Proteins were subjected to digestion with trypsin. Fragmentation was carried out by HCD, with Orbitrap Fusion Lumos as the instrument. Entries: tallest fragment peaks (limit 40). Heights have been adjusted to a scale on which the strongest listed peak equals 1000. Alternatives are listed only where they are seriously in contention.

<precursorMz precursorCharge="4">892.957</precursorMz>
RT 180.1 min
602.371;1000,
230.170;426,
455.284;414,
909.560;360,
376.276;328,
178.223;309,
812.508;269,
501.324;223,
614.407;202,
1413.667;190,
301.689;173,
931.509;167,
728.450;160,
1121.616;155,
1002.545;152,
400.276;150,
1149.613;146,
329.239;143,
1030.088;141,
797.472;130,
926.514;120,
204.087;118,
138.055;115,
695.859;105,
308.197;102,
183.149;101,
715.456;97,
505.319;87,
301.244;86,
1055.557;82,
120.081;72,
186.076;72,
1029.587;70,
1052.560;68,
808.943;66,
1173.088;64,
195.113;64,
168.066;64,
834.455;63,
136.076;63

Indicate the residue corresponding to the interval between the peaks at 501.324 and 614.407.
The gap is 113.083, which matches leucine or isoleucine (L/I), residue mass 113.084.

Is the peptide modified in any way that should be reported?
Modified: yes (a TMT 6/10/11-plex tag on the N-terminus, phosphorylation on S6, a TMT 6/10/11-plex tag on K16 and a TMT 6/10/11-plex tag on K25).

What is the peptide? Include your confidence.
[+229.1629]-VATLNS[+79.9663]EEENDPPTYK[+229.1629]DAFPPLPEK[+229.1629]
Conf.: very strong, 99%

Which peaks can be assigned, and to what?
mz,ion
120.08,immonium F
136.08,immonium Y
195.11,internal PP
230.17,cleaved tag
301.24,a1
301.69,y3 2+
308.20,internal PPL
329.24,b1
376.28,y1
400.28,b2
455.28,y6 2+
501.32,b3
505.32,y2
602.37,y3
614.41,b4
715.46,y4
728.45,b5
797.47,b6-H3PO4
812.51,y5
834.46,internal PTYK[+229.1629]D
909.56,y6
926.51,b7-H3PO4
931.51,internal PPTYK[+229.1629]D
1029.59,y14 2+
1030.09,y14 2+ M+1
1055.56,b8-H3PO4
1413.67,b11-H3PO4